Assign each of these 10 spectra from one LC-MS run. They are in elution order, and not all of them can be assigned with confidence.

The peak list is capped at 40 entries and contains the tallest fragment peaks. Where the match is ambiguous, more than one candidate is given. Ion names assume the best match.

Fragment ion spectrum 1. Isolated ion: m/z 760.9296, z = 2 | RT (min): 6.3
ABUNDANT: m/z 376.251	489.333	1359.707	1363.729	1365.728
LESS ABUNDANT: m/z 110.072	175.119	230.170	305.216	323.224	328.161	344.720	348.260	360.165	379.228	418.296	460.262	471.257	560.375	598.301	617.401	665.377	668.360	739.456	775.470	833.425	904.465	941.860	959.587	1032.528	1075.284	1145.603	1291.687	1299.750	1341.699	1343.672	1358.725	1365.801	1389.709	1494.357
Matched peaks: y1 +R (175.119), y7 (833.425), y8 +A (904.465), y9 +Q (1032.528), y10 +L (1145.603), b1 +(+304.21)-A (376.251), b2 +L (489.333), b3 +Q (617.401), b5 +AS (775.470), b7 +AL (959.587), y2-NH3 (360.165), a1 (348.260), tag ion (305.216)
Top hit: (+304.21)-ALQASALNAW(+15.99)R [75%]

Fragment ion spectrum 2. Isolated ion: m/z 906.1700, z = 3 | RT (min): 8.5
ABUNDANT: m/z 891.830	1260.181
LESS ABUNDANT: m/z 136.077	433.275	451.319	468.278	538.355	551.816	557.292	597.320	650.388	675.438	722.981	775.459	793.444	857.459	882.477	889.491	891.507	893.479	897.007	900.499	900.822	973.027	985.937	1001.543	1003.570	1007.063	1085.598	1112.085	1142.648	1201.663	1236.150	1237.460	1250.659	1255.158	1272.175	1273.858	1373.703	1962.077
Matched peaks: y1 +K(+304.21) (451.319), y2 +S (538.355), b1 +(+304.21)-Q (433.275), b5 (775.459), b7 +ID (1003.570), b8-NH3 (1142.648)
Top hit: (+304.21)-QASALIDRPAPFFERSSSK(+304.21) isolated at M+1 [75%]

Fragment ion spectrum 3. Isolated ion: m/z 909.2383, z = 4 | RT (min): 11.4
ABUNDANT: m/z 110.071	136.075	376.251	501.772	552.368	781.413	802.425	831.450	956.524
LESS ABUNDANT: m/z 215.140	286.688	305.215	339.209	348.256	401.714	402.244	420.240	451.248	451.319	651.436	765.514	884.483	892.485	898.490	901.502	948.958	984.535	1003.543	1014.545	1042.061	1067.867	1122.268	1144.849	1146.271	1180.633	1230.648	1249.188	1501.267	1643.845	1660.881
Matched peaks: y1 +K(+304.21) (451.319), y2 +T (552.368), y3 +V (651.436), b1 +(+304.21)-A (376.251), b5 (802.425), b6 +V (901.502), b9 +TLD (1230.648), b16^2 (1014.545), y15-H2O^2 (1003.543), b7-H2O (984.535), b13-H2O (1660.881), a1 (348.256), internal TL (215.140), imm(H) (110.071), imm(Y) (136.075), tag ion (305.215)
Top hit: (+304.21)-APVDDVTLDYLTALHVAAHC(+57.02)GHYRVTK(+304.21) isolated at M+3 [90%]
Residues the ladder does not order: P2-D5, T7-D9, Y10-V16, A17-R24

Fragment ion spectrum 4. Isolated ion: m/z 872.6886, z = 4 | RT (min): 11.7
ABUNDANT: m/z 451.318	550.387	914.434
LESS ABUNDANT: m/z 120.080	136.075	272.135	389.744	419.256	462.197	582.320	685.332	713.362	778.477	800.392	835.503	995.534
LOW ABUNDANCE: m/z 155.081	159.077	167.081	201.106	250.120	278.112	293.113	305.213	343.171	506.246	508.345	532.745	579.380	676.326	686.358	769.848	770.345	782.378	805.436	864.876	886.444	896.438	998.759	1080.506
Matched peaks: y1 +K(+304.21) (451.318), y2 +V (550.387), y4 +PM (778.477), y4^2 (389.744), y5 +G (835.503), y6 +C(+57.02) (995.534), b1 +(+304.21)-N (419.256), b2 +Y (582.320), b3 +M (713.362), b4 +S (800.392), b5 +N (914.434), b4-H2O (782.378), b7-H2O (1080.506), a5 (886.444), internal GP (155.081), internal AS (159.077), internal YN-CO (250.120), internal N(+0.98)R (272.135), internal YN (278.112), internal YE (293.113), internal N(+0.98)RA (343.171), internal NPSY (462.197), imm(Y) (136.075), tag ion (305.213)
Top hit: (+304.21)-NYMSNPSYNYEIVN(+0.98)RASLAC(+57.02)GPMVK(+304.21) [70%] / (+304.21)-NYMSNPSYN(+0.98)YEIVNRASLAC(+57.02)GPMVK(+304.21) [15%]

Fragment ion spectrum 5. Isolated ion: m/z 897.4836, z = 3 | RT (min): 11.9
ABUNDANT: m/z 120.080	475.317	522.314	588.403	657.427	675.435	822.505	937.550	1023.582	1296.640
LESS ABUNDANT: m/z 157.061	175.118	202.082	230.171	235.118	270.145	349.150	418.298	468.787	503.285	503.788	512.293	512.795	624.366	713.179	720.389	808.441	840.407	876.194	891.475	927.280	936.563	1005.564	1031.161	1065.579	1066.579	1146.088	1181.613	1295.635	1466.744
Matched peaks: y1 +R (175.118), y4 +PHL (522.314), y7 +ANT (808.441), y10 +GSL (1065.579), y12 +DN(+0.98) (1295.635), b1 +(+304.21)-L (418.298), b2 +G (475.317), b3 +L (588.403), b4 +S (675.435), b5 +F (822.505), b7 +NS (1023.582), b4-H2O (657.427), b7-H2O (1005.564), internal NS (202.082), internal PH (235.118), internal SFN (349.150), imm(F) (120.080), y10+i (1066.579), y12+i (1296.640)
Top hit: (+304.21)-LGLSFNSISAVDN(+0.98)GSLANTPHLR isolated at M+2 [90%]
Residues the ladder does not order: N6-S7, I8-V11, D12-N13, G14-L16, A17-T19, P20-L22

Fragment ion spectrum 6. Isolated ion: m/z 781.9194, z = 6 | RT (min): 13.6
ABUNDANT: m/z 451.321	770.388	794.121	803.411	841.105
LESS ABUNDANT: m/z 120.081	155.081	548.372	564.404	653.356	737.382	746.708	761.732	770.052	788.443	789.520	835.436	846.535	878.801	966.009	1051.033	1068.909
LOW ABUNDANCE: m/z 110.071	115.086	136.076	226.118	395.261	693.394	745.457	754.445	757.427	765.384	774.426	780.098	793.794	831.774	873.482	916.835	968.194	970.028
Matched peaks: y1 +K(+304.21) (451.321), y2 +L (564.404), y4 +PQ (789.520), y4^2 (395.261), y5 +G (846.535), y12^2 (770.388), b5 (745.457), b10^2 (693.394), b11^2 +Q (757.427), b17^2 (1051.033), b18^3 +H (746.708), b20^3 +AV (803.411), b21^3 +L (841.105), b22^3 +L (878.801), internal PG (155.081), internal PQ (226.118), imm(H) (110.071), imm(F) (120.081), imm(Y) (136.076)
Top hit: (+304.21)-VAVNGVQLHYQQTGEGDHAVLLLPGMLGSGETDFGPQLK(+304.21) isolated at M+2 [90%]
Residues the ladder does not order: V1-G5, V6-Y10, Q12-D17, A19-V20, L23-L27, G28-F34, P36-Q37

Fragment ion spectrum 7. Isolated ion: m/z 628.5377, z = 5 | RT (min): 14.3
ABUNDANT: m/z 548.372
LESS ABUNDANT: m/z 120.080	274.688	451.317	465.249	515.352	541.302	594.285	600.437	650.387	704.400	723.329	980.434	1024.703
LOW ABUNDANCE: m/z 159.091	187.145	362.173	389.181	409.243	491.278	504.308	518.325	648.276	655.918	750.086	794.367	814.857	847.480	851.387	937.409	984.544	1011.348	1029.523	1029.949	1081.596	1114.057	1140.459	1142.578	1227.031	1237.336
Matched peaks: y1 +K(+304.21) (451.317), y2 +P (548.372), y2^2 (274.688), y9^2 (655.918), b1 +(+304.21)-C(+57.02) (465.249), b2 +E (594.285), b3 +E (723.329), b4 +A (794.367), b5 +G (851.387), b6 +E (980.434), b7 +C(+57.02) (1140.459), internal PYQ (389.181), internal PPLT (409.243), internal PPLTIQ (650.387)
Top hit: (+304.21)-C(+57.02)EEAGEC(+57.02)PYQVSLPPLTIQLPK(+304.21) isolated at M+1 [90%]
Residues the ladder does not order: P8-L13, P14-L20

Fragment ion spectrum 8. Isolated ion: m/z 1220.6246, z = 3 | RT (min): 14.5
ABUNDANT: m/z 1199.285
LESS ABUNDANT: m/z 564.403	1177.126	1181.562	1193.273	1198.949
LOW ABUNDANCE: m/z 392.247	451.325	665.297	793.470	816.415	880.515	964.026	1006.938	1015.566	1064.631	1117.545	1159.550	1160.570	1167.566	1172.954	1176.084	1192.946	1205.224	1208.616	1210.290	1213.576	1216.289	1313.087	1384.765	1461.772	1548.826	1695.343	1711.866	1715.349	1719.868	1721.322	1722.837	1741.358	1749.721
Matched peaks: y1 +K(+304.21) (451.325), y2 +L (564.403), y4 +ND (793.470), y5 +S (880.515), y7 +AI (1064.631), y15^2 (964.026), y19^2 (1177.126), b1 +(+304.21)-S (392.247), b5 (816.415), b9 (1160.570), p-CH4SO^3 (1199.285)
Top hit: (+304.21)-SYSSSSGSLM(+15.99)PSLENLDLSQVAAISNDLK(+304.21) with a sodium ion in place of a proton (+21.982 Da); the site is not settled [40%]

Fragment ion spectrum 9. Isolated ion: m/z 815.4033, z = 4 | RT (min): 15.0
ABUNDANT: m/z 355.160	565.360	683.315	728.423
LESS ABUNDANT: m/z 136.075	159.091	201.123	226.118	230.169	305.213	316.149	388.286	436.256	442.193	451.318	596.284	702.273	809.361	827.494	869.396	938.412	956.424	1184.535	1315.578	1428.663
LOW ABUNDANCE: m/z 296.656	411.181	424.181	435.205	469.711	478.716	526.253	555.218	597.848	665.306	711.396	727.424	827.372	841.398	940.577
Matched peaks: y1 +K(+304.21) (451.318), y2 +N (565.360), y3 +Y (728.423), y4 +V (827.494), y5 +L (940.577), b1 +(+304.21)-M (436.256), b2 +C(+57.02) (596.284), b3 +S (683.315), b4 +W (869.396), b5 +S (956.424), b7 +LD (1184.535), b8 +M (1315.578), b9 +L (1428.663), y3-NH3 (711.396), b3-H2O (665.306), b5-H2O (938.412), a4 (841.398), internal SL (201.123), internal PQ (226.118), internal SLD (316.149), internal PQE (355.160), internal PQES (442.193), internal PQESME (702.273), imm(Y) (136.075), imm(W) (159.091), tag ion (305.213)
Top hit: (+304.21)-MC(+57.02)SWSLDMLSTPQESMELVYNK(+304.21) isolated at M+1 [99%]
Residues the ladder does not order: L6-D7, S10-E17

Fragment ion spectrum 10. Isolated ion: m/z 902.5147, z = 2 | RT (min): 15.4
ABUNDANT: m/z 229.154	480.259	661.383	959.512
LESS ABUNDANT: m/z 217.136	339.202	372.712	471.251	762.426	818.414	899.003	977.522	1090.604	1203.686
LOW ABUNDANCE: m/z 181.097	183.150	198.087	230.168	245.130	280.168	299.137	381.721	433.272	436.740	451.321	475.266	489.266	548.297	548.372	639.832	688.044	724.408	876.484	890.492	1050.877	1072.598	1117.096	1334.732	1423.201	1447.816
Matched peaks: y2 +PI (229.154), b1 +(+304.21)-Q (433.272), b2 +D (548.297), b3 +L (661.383), b4 +T (762.426), b5 +Q (890.492), b6 +S (977.522), b7 +L (1090.604), b8 +I (1203.686), b9 +M (1334.732), b10 +I (1447.816), y3-H2O (339.202), b6-H2O (959.512), b7-H2O (1072.598), internal IM-CO (217.136), internal IM (245.130)
Top hit: (+304.21)-QDLTQSLIMIQPI [99%]
Residues the ladder does not order: P12-I13

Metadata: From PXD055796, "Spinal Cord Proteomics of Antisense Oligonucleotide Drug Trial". The sample is from Homo sapiens. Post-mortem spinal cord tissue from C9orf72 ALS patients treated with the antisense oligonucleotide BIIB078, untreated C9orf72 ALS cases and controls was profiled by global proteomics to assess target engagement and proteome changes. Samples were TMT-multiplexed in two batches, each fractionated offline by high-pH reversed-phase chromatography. Recorded for this sample: run type: fraction series; material: spinal cord tissue; extract: high-pH reversed-phase peptide fraction; fraction: 05. Cleaved with trypsin. The measurements used Orbitrap Astral as the mass spectrometer and HCD for fragmentation.